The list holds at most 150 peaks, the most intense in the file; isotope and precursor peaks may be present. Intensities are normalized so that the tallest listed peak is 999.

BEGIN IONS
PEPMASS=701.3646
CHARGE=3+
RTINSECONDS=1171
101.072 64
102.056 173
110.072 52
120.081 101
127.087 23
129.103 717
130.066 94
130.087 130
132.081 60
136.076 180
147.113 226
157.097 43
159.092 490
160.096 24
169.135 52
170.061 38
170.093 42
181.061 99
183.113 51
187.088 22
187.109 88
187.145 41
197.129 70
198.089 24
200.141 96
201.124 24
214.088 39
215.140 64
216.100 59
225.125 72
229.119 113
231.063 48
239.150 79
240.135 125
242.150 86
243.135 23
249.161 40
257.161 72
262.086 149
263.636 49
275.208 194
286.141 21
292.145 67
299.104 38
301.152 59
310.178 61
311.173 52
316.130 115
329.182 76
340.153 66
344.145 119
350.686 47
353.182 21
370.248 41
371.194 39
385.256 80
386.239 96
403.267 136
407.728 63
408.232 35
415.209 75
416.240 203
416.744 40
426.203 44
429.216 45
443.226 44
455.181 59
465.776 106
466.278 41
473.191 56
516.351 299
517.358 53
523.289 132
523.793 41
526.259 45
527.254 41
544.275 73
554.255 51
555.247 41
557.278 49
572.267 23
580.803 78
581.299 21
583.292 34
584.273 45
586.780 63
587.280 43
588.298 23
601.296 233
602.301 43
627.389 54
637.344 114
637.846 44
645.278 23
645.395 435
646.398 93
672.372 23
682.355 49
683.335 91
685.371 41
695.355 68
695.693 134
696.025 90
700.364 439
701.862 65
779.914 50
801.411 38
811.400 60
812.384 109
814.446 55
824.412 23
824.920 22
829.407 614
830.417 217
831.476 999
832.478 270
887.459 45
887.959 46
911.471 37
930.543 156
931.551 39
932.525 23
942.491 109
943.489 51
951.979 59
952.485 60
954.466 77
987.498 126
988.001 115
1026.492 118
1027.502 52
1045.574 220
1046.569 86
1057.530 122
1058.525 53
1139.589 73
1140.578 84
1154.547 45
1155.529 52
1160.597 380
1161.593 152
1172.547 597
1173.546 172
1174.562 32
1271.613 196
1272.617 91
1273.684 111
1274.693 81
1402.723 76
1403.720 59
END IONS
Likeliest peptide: KAENTGVELDDVWELQKK (almost certain)
Mods: none
Chemical formula: C92H148N24O32
Theoretical neutral mass: 2101.0691 Da
Precursor error: +1.3 ppm
Share of listed intensity explained: 79%
Cleavages seen: 17 of 17
Neutral mass: 2101.072 Da
Order not shown by the fragments: none
Labelled peaks:
147.113 y1
275.208 y2
403.267 y3
516.351 y4
645.395 y5
831.476 y6
416.240 y6^2
930.543 y7
465.776 y7^2
1045.574 y8
523.289 y8^2
1160.597 y9
580.803 y9^2
1273.684 y10
637.344 y10^2
1402.723 y11
779.914 y13^2
887.459 y15^2
951.979 y16^2
987.498 y17^2
200.141 b2
329.182 b3
443.226 b4
544.275 b5
601.296 b6
301.152 b6^2
350.686 b7^2
829.407 b8
415.209 b8^2
942.491 b9
1172.547 b11
586.780 b11^2
1271.613 b12
129.103 y1-H2O
130.087 y1-NH3
385.256 y3-H2O
386.239 y3-NH3
627.389 y5-H2O
814.446 y6-NH3
407.728 y6-NH3^2
183.113 b2-NH3
311.173 b3-H2O
426.203 b4-NH3
526.259 b5-H2O
263.636 b5-H2O^2
584.273 b6-NH3
292.145 b6-H2O^2
682.355 b7-H2O
683.335 b7-NH3
811.400 b8-H2O
812.384 b8-NH3
1155.529 b11-NH3
801.411 a8
695.693 p-NH3^3
157.097 int(GV)
198.089 int(NT-H2O)
201.124 int(VE-CO)
215.140 int(EL-CO)
216.100 int(NT)
225.125 int(EL-H2O)
229.119 int(VE)
231.063 int(DD)
242.150 int(LQ)
243.135 int(EL)
257.161 int(QK)
286.141 int(GVE)
316.130 int(WE)
344.145 int(LDD)
353.182 int(ELQ-H2O)
370.248 int(LQK)
371.194 int(ELQ)
429.216 int(WEL)
473.191 int(ELDD)
101.072 immonium Q
102.056 immonium E
159.092 immonium W
160.096 immonium W iso1
408.232 y6-NH3^2 iso1
416.744 y6^2 iso1
466.278 y7^2 iso1
517.358 y4 iso1
523.793 y8^2 iso1
581.299 y9^2 iso1
587.280 b11^2 iso1
602.301 b6 iso1
637.846 y10^2 iso1
646.398 y5 iso1
696.025 p-NH3^3 iso1
830.417 b8 iso1
832.478 y6 iso1
887.959 y15^2 iso1
931.551 y7 iso1
943.489 b9 iso1
952.485 y16^2 iso1
988.001 y17^2 iso1
1046.569 y8 iso1
1161.593 y9 iso1
1173.546 b11 iso1
1272.617 b12 iso1
1274.693 y10 iso1
1403.720 y11 iso1

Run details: Digestion was done with trypsin. Instrument: Q Exactive Plus.